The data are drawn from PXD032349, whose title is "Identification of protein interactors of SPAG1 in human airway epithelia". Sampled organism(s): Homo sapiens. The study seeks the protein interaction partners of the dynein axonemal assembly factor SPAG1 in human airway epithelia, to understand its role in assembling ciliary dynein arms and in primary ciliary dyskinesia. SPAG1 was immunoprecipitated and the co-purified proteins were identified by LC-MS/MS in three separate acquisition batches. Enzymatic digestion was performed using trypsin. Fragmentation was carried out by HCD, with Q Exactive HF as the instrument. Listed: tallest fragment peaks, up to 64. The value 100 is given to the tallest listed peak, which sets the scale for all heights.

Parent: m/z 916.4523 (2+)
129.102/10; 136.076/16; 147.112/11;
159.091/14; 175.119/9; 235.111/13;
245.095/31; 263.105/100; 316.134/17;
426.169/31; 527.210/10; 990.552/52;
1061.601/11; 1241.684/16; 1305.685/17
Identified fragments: y1-H2O 129.102 | immonium Y 136.076 | y1 147.112 | a2 235.111 | b2-H2O 245.095 | b2 263.105 | b3 426.169 | b4 527.210 | y9 990.552 | y10 1061.601 | y12-CH4SO 1241.684 | y12 1305.685
Candidate: VM[Dioxidation]YTPM[Oxidation]APGNYLISVK
Confidence: possible
Measured neutral mass: 1830.890 Da